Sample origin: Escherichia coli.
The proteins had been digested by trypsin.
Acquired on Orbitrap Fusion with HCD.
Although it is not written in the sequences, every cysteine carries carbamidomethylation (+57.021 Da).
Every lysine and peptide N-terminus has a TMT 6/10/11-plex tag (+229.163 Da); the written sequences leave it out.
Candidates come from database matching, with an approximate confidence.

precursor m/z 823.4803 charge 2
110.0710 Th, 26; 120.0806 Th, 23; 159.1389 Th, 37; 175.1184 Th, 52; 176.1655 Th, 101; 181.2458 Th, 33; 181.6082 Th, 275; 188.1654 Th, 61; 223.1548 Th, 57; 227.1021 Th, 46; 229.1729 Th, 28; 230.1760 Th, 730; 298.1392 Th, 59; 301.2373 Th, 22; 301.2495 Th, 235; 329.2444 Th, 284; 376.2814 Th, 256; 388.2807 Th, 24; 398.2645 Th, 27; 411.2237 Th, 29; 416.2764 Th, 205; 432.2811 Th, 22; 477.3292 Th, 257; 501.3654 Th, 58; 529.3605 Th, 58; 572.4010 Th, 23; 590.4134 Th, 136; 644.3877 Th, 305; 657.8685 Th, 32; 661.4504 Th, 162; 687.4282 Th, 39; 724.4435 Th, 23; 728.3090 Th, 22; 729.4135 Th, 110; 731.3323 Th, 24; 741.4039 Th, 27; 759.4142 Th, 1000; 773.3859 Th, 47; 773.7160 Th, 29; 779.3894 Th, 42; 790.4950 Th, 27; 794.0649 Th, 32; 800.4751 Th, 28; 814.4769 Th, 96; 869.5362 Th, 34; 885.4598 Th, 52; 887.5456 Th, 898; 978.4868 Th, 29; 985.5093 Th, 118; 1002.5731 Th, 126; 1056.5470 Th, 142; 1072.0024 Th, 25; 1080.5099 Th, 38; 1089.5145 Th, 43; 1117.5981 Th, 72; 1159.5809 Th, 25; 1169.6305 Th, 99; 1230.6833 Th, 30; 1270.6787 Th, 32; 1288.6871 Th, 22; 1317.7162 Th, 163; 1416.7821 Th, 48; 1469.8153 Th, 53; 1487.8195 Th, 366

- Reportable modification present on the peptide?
  No reportable modification.

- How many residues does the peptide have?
  It has 11 residues.

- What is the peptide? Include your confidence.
  VSLDDPEALTK
Est. probability: 99%
Also possible: none in contention

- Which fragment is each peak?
  759.41 b5 | 887.55 y6 | 644.39 b4 | 329.24 b1 | 477.33 y2 | 376.28 y1 | 301.25 a1 | 416.28 b2 | 1317.72 y10 | 661.45 y4 | 1056.55 b8 | 590.41 y3 | 1002.57 y7 | 985.51 b7 | 1169.63 b9 | 814.48 parent-H2O 2+ | 1117.60 y8 | 529.36 b3 | 501.37 a3 | 227.10 internal PE | 869.54 y6-H2O | 1270.68 b10 | 1230.68 y9 | 411.22 internal PEAL | 398.26 b2-H2O | 741.40 b5-H2O | 790.50 y5 | 388.28 a2 | 572.40 y3-H2O

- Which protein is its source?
  Carbamoyl phosphate synthase large chain (carB, P63737), residues 413 to 423.

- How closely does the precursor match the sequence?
  The calculated m/z is 823.4743, so the error is +7.3 ppm.

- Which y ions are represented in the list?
  y1, y2, y3, y4, y5, y6, y7, y8, y9 and y10.